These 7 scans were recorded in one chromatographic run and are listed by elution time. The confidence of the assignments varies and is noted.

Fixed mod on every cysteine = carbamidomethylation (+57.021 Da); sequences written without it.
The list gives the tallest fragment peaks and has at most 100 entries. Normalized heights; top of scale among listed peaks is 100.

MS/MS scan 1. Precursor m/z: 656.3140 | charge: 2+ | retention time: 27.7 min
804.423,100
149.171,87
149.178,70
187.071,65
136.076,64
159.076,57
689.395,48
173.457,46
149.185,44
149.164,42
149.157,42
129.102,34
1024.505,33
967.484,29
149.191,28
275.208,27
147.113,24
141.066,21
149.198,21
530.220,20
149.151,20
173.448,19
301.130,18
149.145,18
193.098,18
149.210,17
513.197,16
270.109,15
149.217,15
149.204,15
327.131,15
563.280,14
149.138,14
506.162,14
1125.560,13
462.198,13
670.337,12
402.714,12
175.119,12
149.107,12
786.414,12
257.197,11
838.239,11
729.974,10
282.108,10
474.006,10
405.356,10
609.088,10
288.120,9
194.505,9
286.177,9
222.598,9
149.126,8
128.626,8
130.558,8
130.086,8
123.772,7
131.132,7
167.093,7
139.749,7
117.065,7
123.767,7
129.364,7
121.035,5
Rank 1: GETGYN[Deamidated]SNNVKK
Certainty: very strong
Precursor mass error: +2.4 ppm; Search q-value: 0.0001; Precursor neutral mass: 1310.613 Da
Ion assignments: {"y1-H2O": 129.10, "y1-NH3": 130.09, "Imm-Y": 136.08, "y1": 147.11, "a2": 159.08, "b2": 187.07, "y2-H2O": 257.20, "b3-H2O": 270.11, "y2": 275.21, "b3": 288.12, "b4-H2O": 327.13, "y7++": 402.71, "y10++": 563.28, "y6": 689.40, "y7-H2O": 786.41, "y7": 804.42, "y8": 967.48, "y9": 1024.51, "y10": 1125.56}

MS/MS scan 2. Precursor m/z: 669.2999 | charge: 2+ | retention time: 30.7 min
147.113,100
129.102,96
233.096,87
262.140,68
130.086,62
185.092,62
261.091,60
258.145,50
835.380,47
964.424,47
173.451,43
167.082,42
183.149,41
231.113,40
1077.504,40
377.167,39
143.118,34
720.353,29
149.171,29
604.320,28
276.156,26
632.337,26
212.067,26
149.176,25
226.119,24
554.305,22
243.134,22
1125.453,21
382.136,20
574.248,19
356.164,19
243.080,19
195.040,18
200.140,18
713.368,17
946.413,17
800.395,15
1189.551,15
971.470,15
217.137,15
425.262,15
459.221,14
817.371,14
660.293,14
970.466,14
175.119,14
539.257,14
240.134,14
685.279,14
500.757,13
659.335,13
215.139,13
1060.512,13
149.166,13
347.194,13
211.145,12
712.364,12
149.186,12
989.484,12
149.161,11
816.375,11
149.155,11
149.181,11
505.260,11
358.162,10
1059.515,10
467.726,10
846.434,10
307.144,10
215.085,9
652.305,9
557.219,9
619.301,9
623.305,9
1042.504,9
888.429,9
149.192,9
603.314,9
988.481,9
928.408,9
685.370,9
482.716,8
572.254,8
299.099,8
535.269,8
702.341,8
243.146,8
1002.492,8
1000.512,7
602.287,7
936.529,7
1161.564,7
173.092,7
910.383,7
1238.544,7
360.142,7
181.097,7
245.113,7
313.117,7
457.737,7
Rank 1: EMLEDTNKN[Deamidated]DK
Certainty: very strong
Precursor mass error: +2.7 ppm; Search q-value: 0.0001; Precursor neutral mass: 1336.585 Da
Ion assignments: {"y1-H2O": 129.10, "y1-NH3": 130.09, "y1": 147.11, "a2": 233.10, "b2-H2O": 243.08, "y2-NH3": 245.11, "b2": 261.09, "y2": 262.14, "b3-H2O": 356.16, "internal-LED": 358.16, "y3-NH3": 360.14, "y3": 377.17, "internal-DTNK": 459.22, "y8++": 482.72, "y4": 505.26, "y9++": 539.26, "y5": 619.30, "prec-H2O++": 660.29, "y6-H2O": 702.34, "y6": 720.35, "y7-H2O": 817.37, "y7": 835.38, "y8-H2O": 946.41, "y8": 964.42, "y9": 1077.50}

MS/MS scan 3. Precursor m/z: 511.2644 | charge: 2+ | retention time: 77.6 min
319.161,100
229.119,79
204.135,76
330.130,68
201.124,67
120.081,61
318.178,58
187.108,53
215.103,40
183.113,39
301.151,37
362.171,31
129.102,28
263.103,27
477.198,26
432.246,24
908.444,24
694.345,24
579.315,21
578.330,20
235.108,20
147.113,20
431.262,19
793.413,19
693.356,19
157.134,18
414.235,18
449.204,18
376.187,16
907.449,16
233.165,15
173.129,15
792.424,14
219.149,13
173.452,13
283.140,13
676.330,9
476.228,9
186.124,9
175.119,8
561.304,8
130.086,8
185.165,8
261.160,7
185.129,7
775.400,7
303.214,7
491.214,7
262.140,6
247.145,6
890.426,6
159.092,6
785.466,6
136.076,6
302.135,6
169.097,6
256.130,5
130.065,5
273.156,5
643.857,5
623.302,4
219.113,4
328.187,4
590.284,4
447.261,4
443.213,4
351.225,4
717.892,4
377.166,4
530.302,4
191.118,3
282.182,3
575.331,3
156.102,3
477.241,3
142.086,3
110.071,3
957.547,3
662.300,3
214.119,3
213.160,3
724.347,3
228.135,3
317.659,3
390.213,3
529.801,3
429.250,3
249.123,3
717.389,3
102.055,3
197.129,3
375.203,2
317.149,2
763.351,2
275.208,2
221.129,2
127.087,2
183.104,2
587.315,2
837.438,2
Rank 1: IDVDFIN[Deamidated]GK
Certainty: very strong
Precursor mass error: +1.4 ppm; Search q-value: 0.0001; Precursor neutral mass: 1020.514 Da
Ion assignments: {"Imm-F": 120.08, "y1-H2O": 129.10, "y1-NH3": 130.09, "y1": 147.11, "y2-H2O": 186.12, "y2-NH3": 187.11, "a2": 201.12, "y2": 204.14, "internal-DV": 215.10, "b2": 229.12, "internal-FI-CO": 233.17, "internal-DF-CO": 235.11, "internal-FI": 261.16, "internal-DF": 263.10, "y3-H2O": 301.15, "y3-NH3": 302.14, "y3": 319.16, "b3": 328.19, "internal-DVD": 330.13, "internal-VDF": 362.17, "internal-DFI": 376.19, "y4-H2O": 414.24, "y4": 432.25, "b4": 443.21, "internal-DVDF": 477.20, "internal-DFIN[Deamidated]": 491.21, "y5": 579.32, "b5": 590.28, "y6-H2O": 676.33, "y6": 694.35, "y7-H2O": 775.40, "y7": 793.41, "y8-H2O": 890.43, "y8": 908.44}

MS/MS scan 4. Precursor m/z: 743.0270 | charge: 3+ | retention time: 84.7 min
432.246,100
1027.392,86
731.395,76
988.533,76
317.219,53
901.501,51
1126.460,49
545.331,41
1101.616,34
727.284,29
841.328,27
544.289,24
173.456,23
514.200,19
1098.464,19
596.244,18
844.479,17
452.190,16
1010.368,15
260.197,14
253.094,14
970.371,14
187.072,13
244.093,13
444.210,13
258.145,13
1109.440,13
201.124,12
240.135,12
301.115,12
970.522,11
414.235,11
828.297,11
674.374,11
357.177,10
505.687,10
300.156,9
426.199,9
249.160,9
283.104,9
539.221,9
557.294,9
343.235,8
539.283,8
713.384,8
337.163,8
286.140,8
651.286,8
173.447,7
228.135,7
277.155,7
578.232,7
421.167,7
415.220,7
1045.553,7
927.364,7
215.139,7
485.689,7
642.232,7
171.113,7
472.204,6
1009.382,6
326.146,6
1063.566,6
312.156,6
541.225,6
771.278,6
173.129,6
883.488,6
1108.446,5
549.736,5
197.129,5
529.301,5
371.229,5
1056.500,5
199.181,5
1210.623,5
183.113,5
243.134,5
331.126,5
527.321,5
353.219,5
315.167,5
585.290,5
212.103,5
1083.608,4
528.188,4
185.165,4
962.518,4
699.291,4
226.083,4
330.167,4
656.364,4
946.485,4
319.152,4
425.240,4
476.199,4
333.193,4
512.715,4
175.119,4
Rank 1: AQHDSGMNEGVISGLGEIN[Deamidated]GLK
Certainty: weak
Other candidates: AQHDSGMNEGVISGIGEIN[Deamidated]GLK, very weak; AQHDSGMNEGVISGIGELN[Deamidated]GIK, very weak
Precursor neutral mass: 2226.059 Da
Ion assignments under the best match: {"internal-GL": 171.11, "internal-IS-CO": 173.13, "internal-IS-H2O": 183.11, "internal-EG": 187.07, "internal-IS": 201.12, "internal-EI-CO": 215.14, "internal-NE-H2O": 226.08, "internal-GLG": 228.14, "internal-ISG-H2O": 240.14, "internal-EI": 243.13, "internal-NE": 244.09, "internal-HD": 253.09, "internal-ISG": 258.15, "y2": 260.20, "internal-NEG-H2O": 283.10, "internal-EGV": 286.14, "internal-LGE": 300.16, "internal-NEG": 301.12, "internal-SGLG": 315.17, "y3": 317.22, "b3-H2O": 319.15, "b3": 337.16, "internal-GLGE": 357.18, "internal-ISGL": 371.23, "y4-H2O": 414.24, "y4-NH3": 415.22, "b8++": 421.17, "y4": 432.25, "b4": 452.19, "b9++": 485.69, "b10-NH3++": 505.69, "b10++": 514.20, "b5": 539.22, "y5": 545.33, "b6-H2O": 578.23, "b6": 596.24, "y6-H2O": 656.36, "y6": 674.37, "a7": 699.29, "y7-H2O": 713.38, "b7": 727.28, "y7": 731.40, "b8": 841.33, "y8": 844.48, "y9-H2O": 883.49, "y9": 901.50, "b9": 970.37, "y10-H2O": 970.52, "y10": 988.53, "b10-H2O": 1009.38, "b10-NH3": 1010.37, "b10": 1027.39, "y11-H2O": 1083.61, "a11": 1098.46, "y11": 1101.62, "b11-H2O": 1108.45, "b11-NH3": 1109.44, "b11": 1126.46}

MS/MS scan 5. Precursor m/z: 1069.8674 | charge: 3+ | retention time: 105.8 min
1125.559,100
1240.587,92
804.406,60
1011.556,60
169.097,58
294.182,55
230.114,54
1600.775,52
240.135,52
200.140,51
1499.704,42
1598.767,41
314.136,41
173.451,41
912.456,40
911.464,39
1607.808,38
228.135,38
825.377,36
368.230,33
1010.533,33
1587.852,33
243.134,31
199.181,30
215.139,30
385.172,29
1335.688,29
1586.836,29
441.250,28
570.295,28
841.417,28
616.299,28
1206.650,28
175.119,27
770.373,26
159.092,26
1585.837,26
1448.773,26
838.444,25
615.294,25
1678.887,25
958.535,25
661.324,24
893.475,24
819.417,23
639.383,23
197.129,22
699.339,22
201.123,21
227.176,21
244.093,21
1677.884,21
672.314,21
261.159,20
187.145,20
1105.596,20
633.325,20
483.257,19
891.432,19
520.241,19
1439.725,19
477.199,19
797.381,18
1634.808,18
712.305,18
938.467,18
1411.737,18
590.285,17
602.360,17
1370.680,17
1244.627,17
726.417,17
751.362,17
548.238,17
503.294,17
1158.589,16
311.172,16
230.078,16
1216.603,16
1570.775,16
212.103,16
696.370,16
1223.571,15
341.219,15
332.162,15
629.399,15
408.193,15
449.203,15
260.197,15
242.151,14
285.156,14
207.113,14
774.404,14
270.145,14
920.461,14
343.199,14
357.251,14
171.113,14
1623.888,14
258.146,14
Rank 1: APTDYLLHVDSETGVPAAKDGGVAAAEEFFK via the M+2 peak
Certainty: very strong
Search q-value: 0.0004; Precursor neutral mass: 3206.580 Da (M+2 peak)
Ion assignments: {"b2": 169.10, "internal-GVA": 228.14, "internal-DGG": 230.08, "internal-PAA": 240.14, "a3": 242.15, "internal-TGV": 258.15, "b3": 270.15, "internal-GGVA": 285.16, "y2": 294.18, "internal-PTD": 314.14, "internal-PAAK": 368.23, "b4": 385.17, "y3": 441.25, "internal-PTDY": 477.20, "internal-PAAKD": 483.26, "a5": 520.24, "b5": 548.24, "y4": 570.30, "internal-PTDYL": 590.29, "a6": 633.33, "b6": 661.32, "y5": 699.34, "y6": 770.37, "b7": 774.40, "y16++": 804.41, "y7": 841.42, "b8": 911.46, "y8": 912.46, "b9": 1010.53, "b10": 1125.56, "y24++": 1216.60, "y12-NH3": 1223.57, "y12": 1240.59, "y14": 1439.73, "b14": 1499.70, "a15": 1570.78, "b15": 1598.77, "y16": 1607.81}

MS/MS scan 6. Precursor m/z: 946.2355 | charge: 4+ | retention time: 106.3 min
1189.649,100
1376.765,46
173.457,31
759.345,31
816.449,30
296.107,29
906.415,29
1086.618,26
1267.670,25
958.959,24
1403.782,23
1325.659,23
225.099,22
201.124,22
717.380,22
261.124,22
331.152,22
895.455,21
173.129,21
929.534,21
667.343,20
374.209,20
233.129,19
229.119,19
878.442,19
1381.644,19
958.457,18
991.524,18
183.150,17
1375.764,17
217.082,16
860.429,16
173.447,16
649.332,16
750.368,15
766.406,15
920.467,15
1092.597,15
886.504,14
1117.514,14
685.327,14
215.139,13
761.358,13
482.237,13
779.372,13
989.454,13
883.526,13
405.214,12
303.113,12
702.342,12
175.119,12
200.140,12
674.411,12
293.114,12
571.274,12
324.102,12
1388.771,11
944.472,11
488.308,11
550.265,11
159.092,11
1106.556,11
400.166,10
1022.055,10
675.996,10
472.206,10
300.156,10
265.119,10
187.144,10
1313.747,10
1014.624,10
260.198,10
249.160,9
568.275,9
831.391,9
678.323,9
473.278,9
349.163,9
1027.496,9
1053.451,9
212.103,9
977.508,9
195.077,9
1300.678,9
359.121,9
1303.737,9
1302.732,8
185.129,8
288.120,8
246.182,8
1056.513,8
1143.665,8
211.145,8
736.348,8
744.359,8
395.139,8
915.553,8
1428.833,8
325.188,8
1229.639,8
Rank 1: NPHSIETVVEYNLDNKGTDHITLPYIVNDELVK via the M+2 peak
Certainty: strong
Other candidates: NPHSIETVVEYNLDN[Deamidated]KGTDHITLPYIVNDELVK via the M+1 peak, very weak; NPHSIETVVEYN[Deamidated]LDNKGTDHITLPYIVNDELVK via the M+1 peak, very weak
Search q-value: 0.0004; Precursor neutral mass: 3780.913 Da (M+2 peak)
Ion assignments under the best match: {"b2-NH3": 195.08, "b2": 212.10, "y2": 246.18, "b3-H2O": 331.15, "b3": 349.16, "internal-NDE": 359.12, "internal-LPY": 374.21, "internal-NDEL": 472.21, "internal-PYIV": 473.28, "y4": 488.31, "b6": 678.32, "y6": 717.38, "b7-H2O": 761.36, "b7": 779.37, "y7": 816.45, "b8-H2O": 860.43, "b8": 878.44, "y8": 929.53, "b9": 977.51, "y9": 1092.60, "b10": 1106.56, "y10": 1189.65, "y11": 1302.73, "y11 M+1": 1303.74, "y12": 1403.78}

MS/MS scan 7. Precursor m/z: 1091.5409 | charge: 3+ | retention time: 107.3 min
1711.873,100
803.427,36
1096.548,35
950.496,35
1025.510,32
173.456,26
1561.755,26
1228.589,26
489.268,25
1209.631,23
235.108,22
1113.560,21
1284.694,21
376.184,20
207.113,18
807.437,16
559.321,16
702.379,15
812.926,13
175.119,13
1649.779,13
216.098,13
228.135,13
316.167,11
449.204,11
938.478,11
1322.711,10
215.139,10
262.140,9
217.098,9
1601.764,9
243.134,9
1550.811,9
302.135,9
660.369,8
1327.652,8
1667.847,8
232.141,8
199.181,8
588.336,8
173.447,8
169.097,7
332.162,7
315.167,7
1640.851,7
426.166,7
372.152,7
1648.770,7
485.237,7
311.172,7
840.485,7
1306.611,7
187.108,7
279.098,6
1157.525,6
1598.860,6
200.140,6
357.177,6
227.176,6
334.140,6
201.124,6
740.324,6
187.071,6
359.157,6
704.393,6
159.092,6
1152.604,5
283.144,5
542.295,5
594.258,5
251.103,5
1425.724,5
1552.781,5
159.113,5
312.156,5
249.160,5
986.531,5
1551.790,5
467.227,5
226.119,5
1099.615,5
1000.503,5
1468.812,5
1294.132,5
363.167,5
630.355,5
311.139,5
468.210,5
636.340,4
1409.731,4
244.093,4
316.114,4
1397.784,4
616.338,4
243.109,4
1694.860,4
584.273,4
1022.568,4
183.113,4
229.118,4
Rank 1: YGVNVSADKQEEFNKFSVDYFTNVLNDK via the M+2 peak
Certainty: moderate
Other candidates: YGVN[Deamidated]VSADKQEEFNKFSVDYFTNVLNDK via the M+1 peak, very weak; YGVNVSADKQEEFN[Deamidated]KFSVDYFTNVLNDK via the M+1 peak, very weak
Precursor neutral mass: 3271.601 Da (M+2 peak)
Ion assignments under the best match: {"y2": 262.14, "internal-SVD": 302.14, "internal-ADK": 315.17, "y3-NH3": 359.16, "internal-FTN": 363.17, "y3": 376.18, "internal-DYF": 426.17, "internal-FSVD": 449.20, "y4": 489.27, "y5": 588.34, "y6": 702.38, "y7": 803.43, "y8": 950.50, "y9": 1113.56, "y10": 1228.59, "y11": 1327.65, "y13": 1561.76}

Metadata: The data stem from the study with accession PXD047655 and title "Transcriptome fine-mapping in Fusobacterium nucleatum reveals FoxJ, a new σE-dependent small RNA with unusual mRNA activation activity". Species sampled: Fusobacterium nucleatum subsp. nucleatum ATCC 23726. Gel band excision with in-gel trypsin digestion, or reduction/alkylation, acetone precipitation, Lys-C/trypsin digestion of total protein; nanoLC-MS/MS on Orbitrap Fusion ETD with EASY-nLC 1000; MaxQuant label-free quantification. The sample: strain: ATCC 23726; material: cells; genome: NZ_CP028109.1. Enzyme: trypsin. Acquisition details: instrument Orbitrap Fusion, fragmentation HCD.